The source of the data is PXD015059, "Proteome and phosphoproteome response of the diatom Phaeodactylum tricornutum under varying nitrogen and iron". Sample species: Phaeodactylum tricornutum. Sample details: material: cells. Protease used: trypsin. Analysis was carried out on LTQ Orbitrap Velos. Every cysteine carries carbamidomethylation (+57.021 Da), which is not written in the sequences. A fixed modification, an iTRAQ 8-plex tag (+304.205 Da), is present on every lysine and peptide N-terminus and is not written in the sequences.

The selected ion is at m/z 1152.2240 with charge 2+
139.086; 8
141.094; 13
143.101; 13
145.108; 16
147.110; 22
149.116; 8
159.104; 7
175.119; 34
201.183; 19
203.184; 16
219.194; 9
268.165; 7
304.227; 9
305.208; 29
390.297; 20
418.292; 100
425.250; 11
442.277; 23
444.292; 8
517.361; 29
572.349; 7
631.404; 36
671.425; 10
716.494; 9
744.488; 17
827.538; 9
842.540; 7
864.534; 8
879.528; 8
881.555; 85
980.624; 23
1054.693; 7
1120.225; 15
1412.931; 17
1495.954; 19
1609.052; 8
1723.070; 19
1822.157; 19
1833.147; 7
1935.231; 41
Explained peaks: b(1)+ 418.292; y(8)+ 881.555; b(3)+ 631.404; y(1)+ 175.119; b(2)+ 517.361; y(9)+ 980.624; a(1)+ 390.297; y(14)-CH4SO+ 1822.157; y(11)-CH4SO+ 1495.954; b(4)+ 744.488; y(10)+ 1412.931; p-CH4SO++ 1120.225; y(6)+ 671.425; a(4)+ 716.494; y(8)-NH3+ 864.534; y(4)+ 444.292; y(12)-CH4SO+ 1609.052; y(5)+ 572.349
Hits:
* IVNLM(+15.99)KVPLVQGVLR (almost certain, 99%)
Precursor error: -2.2 ppm; Cleavages seen: 11 of 14; Organism: Phaeodactylum tricornutum; Neutral mass: 2302.433 Da; Order not shown by the fragments: P8-L9, G12-L14